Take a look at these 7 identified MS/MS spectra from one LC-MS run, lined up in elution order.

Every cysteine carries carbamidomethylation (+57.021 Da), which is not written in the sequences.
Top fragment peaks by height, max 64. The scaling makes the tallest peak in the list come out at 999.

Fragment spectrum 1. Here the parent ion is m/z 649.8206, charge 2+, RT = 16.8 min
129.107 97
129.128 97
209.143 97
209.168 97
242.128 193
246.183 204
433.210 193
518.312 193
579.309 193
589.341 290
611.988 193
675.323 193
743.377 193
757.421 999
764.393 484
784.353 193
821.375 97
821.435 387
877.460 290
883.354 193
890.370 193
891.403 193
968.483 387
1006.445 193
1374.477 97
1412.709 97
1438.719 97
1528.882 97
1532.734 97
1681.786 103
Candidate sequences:
#1 ATGTFGGQSM[+15.9949]VVK	good
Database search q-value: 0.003
Taxon: Cyprinus carpio
Order not shown by the fragments: A1-T4, F5-G6, G7-Q8, S9-V11, V12-K13
Interpreted peaks: y2 246.183, y5 579.309, y8-CH4SO 757.421, y7 764.393, y9 968.483

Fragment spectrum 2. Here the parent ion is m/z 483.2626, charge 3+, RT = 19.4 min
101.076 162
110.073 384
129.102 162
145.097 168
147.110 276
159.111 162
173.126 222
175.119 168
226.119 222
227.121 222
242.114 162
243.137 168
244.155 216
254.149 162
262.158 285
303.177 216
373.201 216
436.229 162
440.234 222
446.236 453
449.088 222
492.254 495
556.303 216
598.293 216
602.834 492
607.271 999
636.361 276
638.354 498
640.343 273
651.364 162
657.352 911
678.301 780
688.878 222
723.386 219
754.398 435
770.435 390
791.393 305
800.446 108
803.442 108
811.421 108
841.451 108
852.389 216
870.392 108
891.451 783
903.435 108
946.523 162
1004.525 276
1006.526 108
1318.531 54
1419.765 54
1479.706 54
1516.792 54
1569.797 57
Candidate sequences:
#1 ATASILHNLSHQR	firm
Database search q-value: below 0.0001
Order not shown by the fragments: S4-I5, L9-S10
Interpreted peaks: Imm-H 110.073, a2 145.097, y1 175.119, b3-H2O 226.119, y2 303.177, y3 440.234, y7++ 446.236, y10++ 602.834, y11++ 638.354, y5 640.343, y12++ 688.878, y6 754.398, b8-NH3 791.393, y7 891.451, y8 1004.525

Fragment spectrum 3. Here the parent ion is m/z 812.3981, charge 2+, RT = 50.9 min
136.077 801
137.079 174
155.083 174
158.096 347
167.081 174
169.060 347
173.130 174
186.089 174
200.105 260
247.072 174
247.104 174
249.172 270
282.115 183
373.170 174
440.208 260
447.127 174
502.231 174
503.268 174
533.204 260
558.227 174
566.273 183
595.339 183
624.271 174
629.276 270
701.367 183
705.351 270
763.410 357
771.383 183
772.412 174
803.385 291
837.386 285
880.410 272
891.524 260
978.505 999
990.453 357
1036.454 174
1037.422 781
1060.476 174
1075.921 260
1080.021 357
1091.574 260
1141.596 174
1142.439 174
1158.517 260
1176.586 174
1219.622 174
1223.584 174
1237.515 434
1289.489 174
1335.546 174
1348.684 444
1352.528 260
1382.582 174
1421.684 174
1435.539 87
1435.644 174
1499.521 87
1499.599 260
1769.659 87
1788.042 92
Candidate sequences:
#1 QM[+15.9949]EQISQFLGAAER	good
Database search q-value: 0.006
Order not shown by the fragments: Q1-M2, S6-Q7, F8-R14
Interpreted peaks: int. GAA 200.105, b4 533.204, y7 763.410, precursor-H2O++ 803.385, y9 978.505, b8-H2O 990.453, y10 1091.574, y11 1219.622, y12 1348.684

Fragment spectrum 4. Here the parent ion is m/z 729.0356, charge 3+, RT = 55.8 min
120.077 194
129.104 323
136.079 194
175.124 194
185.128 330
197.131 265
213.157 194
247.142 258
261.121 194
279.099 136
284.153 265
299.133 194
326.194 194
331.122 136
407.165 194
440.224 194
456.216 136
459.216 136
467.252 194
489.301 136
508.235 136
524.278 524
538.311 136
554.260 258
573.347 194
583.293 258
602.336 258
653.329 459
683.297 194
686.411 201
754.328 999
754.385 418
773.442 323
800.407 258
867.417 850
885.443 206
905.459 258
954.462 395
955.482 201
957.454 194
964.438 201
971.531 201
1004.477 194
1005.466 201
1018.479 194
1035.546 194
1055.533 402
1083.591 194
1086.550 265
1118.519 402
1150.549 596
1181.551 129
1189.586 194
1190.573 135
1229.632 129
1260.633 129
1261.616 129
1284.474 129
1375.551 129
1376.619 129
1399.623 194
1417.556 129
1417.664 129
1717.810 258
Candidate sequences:
#1 ALSPVLTQDAANHIAEEYSR	good
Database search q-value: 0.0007
Order not shown by the fragments: A1-L2, S3-V5, L6-A11, E17-R20
Interpreted peaks: b2 185.128, y4 554.260, y5 683.297, y6 754.328, y7 867.417, y8 1004.477, y9 1118.519, y15 1717.810

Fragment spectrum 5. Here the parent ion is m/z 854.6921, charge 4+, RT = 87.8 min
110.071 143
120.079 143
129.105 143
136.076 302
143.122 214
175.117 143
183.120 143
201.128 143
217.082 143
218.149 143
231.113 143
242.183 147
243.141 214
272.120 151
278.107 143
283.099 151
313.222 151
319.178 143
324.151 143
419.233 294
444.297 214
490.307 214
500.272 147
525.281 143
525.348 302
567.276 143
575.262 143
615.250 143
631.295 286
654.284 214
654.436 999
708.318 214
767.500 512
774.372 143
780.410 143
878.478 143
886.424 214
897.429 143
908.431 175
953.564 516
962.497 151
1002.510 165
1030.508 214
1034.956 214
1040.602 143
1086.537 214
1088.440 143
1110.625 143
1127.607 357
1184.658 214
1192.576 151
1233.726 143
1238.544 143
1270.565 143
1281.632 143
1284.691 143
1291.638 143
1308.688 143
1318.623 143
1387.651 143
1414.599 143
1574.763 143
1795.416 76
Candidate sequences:
#1 LSFAVANKNSFSHDVSELGLDGSSGELPLVGIR	good
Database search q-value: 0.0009
Order not shown by the fragments: L1-A4, V5-G19, L20-D21, G22-S23, G25-E26, P28-L29, V30-I32
Interpreted peaks: Imm-H 110.071, Imm-F 120.079, y1 175.117, b4 419.233, y4 444.297, y6 654.436, y7 767.500, b17-H2O++ 908.431, y9 953.564, b19++ 1002.510, y10 1040.602, y11-NH3 1110.625, y12 1184.658

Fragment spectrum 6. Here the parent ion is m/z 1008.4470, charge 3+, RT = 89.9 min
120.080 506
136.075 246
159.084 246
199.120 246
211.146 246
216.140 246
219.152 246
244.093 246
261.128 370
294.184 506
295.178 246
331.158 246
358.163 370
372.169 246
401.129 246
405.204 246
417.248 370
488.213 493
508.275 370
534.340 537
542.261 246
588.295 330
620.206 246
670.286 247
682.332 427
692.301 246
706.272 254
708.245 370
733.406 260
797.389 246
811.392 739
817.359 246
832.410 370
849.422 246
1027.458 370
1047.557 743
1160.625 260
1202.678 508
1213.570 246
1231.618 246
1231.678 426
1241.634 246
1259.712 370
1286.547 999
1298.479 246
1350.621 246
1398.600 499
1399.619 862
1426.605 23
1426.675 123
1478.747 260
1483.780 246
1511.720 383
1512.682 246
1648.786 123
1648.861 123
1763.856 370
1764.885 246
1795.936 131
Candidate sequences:
#1 DQYDDAVSSGQQAFLLEESEESSDVFK	good
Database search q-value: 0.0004
Order not shown by the fragments: D1-Q2, Y3-A6, V7-F14, L16-E18, S19-E20, D24-V25, F26-K27
Interpreted peaks: Imm-F 120.080, Imm-Y 136.075, b2 244.093, y2 294.184, y4 508.275, y6 682.332, b6 708.245, y7 811.392, y9 1027.458, y12 1398.600, y13 1511.720

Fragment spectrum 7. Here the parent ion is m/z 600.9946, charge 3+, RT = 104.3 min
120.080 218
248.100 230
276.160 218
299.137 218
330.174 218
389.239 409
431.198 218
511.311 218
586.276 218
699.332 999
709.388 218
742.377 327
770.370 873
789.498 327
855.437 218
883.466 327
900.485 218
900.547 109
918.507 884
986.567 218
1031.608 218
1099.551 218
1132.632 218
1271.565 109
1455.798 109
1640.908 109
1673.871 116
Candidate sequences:
#1 DGRLQEAIESLLSLEK	good
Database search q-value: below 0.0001
Order not shown by the fragments: D1-E6, E9-S10, L11-S13, E15-K16
Interpreted peaks: y2 276.160, y3 389.239, b6 699.332, b7 770.370, b8 883.466, y8 918.507, y9 1031.608, b10 1099.551, y13-NH3 1455.798

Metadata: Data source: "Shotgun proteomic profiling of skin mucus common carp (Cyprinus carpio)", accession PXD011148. Derived from Cyprinus carpio. The study examines how common carp skin mucus proteins change after exposure to the ciliate parasite Ichthyophthirius multifiliis. Fish were exposed by cohabitation with naturally infected gourami, and their skin mucus was sampled at 1 and 9 days post-exposure, alongside non-exposed controls (3 fish per group). Mucus solubilized in urea/thiourea/CHAPS lysis buffer, sonicated; 1D SDS-PAGE, silver staining, in-gel trypsin digestion; nano-LC on a 25 cm PepMap C18 column, TripleTOF 5600+ with IDA library runs and SWATH quantification. Experimental condition: material: skin mucus; treatment: Ichthyophthirius multifiliis exposure by cohabitation; time: 9 days post-exposure; group: exposed 9 days. The peptides result from digestion with trypsin. Mass spectrometer: TripleTOF 5600.